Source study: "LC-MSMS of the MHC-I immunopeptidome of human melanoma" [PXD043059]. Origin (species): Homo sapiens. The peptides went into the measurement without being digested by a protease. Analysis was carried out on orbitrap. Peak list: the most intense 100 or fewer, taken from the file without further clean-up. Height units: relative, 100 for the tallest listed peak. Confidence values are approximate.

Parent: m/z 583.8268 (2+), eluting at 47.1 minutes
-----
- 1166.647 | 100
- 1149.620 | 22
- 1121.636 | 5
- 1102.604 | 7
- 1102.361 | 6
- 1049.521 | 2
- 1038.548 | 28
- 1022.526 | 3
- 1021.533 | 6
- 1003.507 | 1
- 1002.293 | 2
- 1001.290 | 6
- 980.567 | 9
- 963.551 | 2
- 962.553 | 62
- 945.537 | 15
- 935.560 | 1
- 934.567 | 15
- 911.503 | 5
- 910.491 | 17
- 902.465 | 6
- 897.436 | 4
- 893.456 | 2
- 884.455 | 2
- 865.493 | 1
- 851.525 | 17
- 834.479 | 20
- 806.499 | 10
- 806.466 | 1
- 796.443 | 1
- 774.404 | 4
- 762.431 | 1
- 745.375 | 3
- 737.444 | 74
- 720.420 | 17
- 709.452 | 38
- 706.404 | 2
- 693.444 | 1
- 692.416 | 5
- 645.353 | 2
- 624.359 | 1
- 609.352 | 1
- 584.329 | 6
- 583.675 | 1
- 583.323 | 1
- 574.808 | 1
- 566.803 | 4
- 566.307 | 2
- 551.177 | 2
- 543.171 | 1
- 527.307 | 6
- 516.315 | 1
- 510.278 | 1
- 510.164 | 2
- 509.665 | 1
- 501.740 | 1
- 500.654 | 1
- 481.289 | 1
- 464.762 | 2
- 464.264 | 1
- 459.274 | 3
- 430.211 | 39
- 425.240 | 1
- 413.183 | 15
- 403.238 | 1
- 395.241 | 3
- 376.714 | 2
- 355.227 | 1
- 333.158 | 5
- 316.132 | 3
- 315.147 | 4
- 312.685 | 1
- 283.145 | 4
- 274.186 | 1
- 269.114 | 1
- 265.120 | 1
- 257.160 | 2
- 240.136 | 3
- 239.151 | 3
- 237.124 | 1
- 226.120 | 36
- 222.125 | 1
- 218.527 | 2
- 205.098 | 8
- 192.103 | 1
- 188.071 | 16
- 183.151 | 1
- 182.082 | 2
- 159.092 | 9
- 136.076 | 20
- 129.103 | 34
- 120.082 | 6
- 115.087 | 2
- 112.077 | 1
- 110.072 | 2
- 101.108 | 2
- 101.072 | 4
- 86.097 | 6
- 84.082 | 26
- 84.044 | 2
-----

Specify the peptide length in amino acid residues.
Number of residues: 9.

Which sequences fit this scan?
KQNRPIPQW
Confidence: high
Also possible: none found

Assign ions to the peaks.
1166.65 parent, 737.44 b6, 962.55 b8, 430.21 y3, 709.45 a6, 226.12 PQ internal, 1038.55 y8, 84.08 K-NH3 immonium, 720.42 b6-NH3, 910.49 y7, 945.54 b8-NH3, 413.18 y3-NH3, 159.09 W immonium, 205.10 y1, 86.10 L/I immonium, 527.31 b4, 1021.53 y8-NH3, 333.16 y2, 315.15 y2-H2O, 101.07 Q immonium, 240.14 b2-NH3, 239.15 b2-H2O, 316.13 y2-NH3, 101.11 a1, 893.46 y7-NH3, 257.16 b2, 84.04 Q-NH3 immonium, 963.55 b8 13C, 796.44 y6, 312.69 b5++, 510.28 b4-NH3, 624.36 b5, 481.29 NRPI internal

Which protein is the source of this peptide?
Ribosomal protein eL39-like 2 (RPL39L, Q96EH5), residues 18 to 26; the same sequence is also encoded elsewhere (other genes: 2).

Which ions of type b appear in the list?
b2, b4, b5, b6 and b8.